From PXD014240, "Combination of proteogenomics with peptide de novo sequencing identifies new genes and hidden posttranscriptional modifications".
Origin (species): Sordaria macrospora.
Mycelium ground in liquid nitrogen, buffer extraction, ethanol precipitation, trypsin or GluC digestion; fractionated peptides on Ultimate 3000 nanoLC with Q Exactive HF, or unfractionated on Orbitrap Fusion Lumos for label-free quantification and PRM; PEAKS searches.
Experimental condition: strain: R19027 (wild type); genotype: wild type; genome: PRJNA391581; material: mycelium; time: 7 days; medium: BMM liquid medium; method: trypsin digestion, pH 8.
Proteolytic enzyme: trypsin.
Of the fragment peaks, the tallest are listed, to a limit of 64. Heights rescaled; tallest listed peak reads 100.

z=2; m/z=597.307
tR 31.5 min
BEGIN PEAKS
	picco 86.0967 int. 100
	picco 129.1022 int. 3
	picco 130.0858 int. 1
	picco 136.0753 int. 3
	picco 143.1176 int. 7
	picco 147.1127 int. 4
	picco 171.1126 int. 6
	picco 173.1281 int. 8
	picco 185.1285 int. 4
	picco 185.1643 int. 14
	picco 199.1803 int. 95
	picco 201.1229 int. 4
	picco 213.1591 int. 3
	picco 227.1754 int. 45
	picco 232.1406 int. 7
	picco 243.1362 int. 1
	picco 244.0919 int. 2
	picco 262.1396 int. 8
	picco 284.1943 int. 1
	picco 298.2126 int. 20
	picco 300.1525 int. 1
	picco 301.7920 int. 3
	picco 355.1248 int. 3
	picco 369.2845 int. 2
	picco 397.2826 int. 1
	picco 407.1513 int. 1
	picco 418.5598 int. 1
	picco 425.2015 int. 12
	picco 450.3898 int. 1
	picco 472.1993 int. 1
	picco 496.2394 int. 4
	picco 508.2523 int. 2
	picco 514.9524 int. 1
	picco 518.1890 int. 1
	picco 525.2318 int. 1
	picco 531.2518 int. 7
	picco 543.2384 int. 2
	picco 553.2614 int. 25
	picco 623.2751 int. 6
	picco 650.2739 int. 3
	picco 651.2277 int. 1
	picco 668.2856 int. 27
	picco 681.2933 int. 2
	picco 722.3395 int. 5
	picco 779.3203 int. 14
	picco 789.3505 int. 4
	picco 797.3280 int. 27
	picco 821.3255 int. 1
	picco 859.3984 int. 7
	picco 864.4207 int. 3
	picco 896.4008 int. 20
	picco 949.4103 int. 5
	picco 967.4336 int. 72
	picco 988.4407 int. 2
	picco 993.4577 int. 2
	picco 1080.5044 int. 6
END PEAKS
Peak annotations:
147.1127 y1 +K
262.1396 y2 +D
425.2015 y3 +Y
496.2394 y4 +A
553.2614 y5 +G
668.2856 y6 +N(deam)
797.3280 y7 +E
896.4008 y8 +V
967.4336 y9 +A
227.1754 b2 +II
298.2126 b3 +A
397.2826 b4 +V
129.1022 y1-H2O
130.0858 y1-NH3
650.2739 y6-H2O
779.3203 y7-H2O
199.1803 a2
369.2845 a4
143.1176 AV-CO internal
171.1126 AV internal
185.1285 IA internal
244.0919 N(deam)GA internal
284.1943 IAV internal
300.1525 AVE internal
86.0967 imm(L/I)
136.0753 imm(Y)
Putative peptide: IIAVEN(deam)GAYDK, probability 0.99
Modified residues: deamidation on N6
Explained intensity: 83%
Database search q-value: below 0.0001
Measured neutral mass: 1192.599 Da
Residues whose order the peaks leave open: none